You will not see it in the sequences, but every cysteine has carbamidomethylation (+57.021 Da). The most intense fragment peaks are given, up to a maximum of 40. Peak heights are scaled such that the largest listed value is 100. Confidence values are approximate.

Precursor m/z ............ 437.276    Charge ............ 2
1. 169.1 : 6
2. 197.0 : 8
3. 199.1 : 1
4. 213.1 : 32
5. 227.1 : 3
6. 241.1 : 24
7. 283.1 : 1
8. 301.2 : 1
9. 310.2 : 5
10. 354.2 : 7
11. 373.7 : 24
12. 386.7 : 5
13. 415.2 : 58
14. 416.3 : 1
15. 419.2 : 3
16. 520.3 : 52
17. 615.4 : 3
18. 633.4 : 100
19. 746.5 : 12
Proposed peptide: (+26.02)-TLLPLYK [0.75]
Measured neutral mass: 872.537 Da
Fragment annotation: 310.2 = y2+, 520.3 = y4+, 633.4 = y5+, 746.5 = y6+, 373.7 = y6++, 241.1 = b2+, 354.2 = b3+, 615.4 = y5-H2O+, 213.1 = a2+

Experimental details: Organism of origin: Staphylococcus aureus subsp. aureus str. Newman. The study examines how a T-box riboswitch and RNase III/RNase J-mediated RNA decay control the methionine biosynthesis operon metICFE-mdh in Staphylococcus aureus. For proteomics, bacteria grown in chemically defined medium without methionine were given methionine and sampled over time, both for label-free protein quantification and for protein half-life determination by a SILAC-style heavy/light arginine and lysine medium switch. The proteins underwent trypsin digestion. How were the ions fragmented? By CID. The fragment scans are low resolution (about ±0.5 m/z).